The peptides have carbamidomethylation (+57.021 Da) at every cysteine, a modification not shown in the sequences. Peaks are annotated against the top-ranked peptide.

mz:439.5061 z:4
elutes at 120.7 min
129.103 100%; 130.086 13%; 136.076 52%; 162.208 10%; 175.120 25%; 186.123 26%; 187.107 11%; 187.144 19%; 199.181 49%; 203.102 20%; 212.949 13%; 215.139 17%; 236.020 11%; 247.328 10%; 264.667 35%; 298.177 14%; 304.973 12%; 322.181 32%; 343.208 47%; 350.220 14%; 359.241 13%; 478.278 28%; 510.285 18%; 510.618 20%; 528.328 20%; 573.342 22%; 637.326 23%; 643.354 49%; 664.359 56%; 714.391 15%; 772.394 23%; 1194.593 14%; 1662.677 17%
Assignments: 175.120: y1, 343.208: y3, 528.328: y5, 264.667: y5++, 643.354: y6, 322.181: y6++, 772.394: y7, 714.391: y13++, 510.285: y14+++, 199.181: a2, 510.618: y14+++ 13C
Best hit: ILTTIKEALEN(+0.98)GKPAR
Chance of being right: 90%
Other possibilities: n/a
Theoretical neutral mass: 1753.9938 Da
Matched intensity: 39%
Backbone bonds with an ion: 7 of 15
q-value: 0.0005
Measured neutral mass: 1753.995 Da

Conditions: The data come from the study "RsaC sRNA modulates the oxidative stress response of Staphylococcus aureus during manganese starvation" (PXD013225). Organism(s): Staphylococcus aureus. Conditions of this sample: material: cytoplasmic proteins; method: label-free nanoLC-MS/MS. The peptides result from digestion with trypsin.